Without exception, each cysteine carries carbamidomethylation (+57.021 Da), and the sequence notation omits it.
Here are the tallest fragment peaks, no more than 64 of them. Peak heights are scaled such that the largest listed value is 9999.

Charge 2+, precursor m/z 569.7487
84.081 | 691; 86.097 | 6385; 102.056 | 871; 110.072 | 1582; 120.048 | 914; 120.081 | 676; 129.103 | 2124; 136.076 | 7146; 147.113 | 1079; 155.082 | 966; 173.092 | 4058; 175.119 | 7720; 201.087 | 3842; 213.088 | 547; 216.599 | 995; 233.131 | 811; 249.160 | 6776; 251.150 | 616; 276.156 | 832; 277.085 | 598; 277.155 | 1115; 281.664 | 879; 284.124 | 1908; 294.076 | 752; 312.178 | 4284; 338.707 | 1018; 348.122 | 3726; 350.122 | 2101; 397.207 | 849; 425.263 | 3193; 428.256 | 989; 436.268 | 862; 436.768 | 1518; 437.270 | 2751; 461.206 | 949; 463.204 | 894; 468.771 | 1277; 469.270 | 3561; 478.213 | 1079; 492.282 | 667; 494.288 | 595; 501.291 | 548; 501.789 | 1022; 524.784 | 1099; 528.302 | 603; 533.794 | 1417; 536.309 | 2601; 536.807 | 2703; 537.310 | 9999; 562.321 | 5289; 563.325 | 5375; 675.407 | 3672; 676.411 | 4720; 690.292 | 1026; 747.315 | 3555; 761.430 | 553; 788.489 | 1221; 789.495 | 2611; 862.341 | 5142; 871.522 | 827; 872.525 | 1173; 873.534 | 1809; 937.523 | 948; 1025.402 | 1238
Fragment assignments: 84.081: imm. K-NH3, 86.097: imm. L/I, 102.056: imm. E, 129.103: y1-H2O, 136.076: imm. Y, 147.113: y1, 249.160: a2, 276.156: y2, 277.155: b2, 478.213: y4, 690.292: y6, 747.315: y7, 862.341: y8, 1025.402: y9
Peptide call: LYDGPDSDEK (prob. 99%)
Modified residues: none; Calculated monoisotopic mass: 1137.4826 Da; Matched intensity: 27%; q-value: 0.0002; Residues whose order the peaks leave open: P5-D6, S7-D8
Likely co-fragmented peptide: AEM(+15.99)ILHLHR (2+, m/z 568.31): 175.119: y1, 201.087: b2, 312.178: y2, 348.122: b3, 425.263: y3, 461.206: b4, 562.321: y4, 675.407: y5, 788.489: y6

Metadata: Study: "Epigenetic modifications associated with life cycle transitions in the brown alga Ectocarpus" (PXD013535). Source organism: Ectocarpus siliculosus. Sample details: strain: Ec32; material: histones from isolated nuclei; extract: acid-extracted histones, SDS-PAGE gel band, protease digest. The enzyme used for digestion was trypsin. Fragmentation was carried out by HCD, with Q Exactive HF-X as the instrument.